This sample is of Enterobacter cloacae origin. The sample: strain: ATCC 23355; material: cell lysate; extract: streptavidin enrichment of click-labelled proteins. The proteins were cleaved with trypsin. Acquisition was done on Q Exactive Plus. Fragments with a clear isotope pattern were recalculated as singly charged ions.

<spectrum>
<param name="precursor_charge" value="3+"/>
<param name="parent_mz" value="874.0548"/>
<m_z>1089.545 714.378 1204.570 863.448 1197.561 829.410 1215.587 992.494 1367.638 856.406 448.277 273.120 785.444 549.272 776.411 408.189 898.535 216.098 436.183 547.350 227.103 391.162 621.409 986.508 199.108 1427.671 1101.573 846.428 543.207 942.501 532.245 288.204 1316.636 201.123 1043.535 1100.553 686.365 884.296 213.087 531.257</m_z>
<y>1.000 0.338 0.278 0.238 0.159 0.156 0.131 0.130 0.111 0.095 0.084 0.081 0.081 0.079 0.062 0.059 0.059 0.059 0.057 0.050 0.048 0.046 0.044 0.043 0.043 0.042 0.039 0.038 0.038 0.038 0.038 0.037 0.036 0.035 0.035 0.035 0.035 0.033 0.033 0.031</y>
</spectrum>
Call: TNGYIVDGSC[Carbamidomethyl]WYDPESNDVSTLK
Certainty: 0.99
Competing matches: none in contention
Molecular formula: C113H166N28O42S
Error: -0.4 ppm
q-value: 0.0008
Order taken from the database: T1-N2, V6-W11, N17-D18, S20-K23
Labelled peaks: internal-PE-28 199.108 | internal-DP 213.087 | b2 216.098 | internal-PE 227.103 | b3 273.120 | a4 408.189 | b4 436.183 | y4 448.277 | b5-18 531.257 | b5-17 532.245 | internal-PESND 543.207 | y5 547.350 | b5 549.272 | y7 776.411 | y8-17 846.428 | y8 863.448 | y9 992.494 | y10 1089.545 | y11 1204.570 | y12 1367.638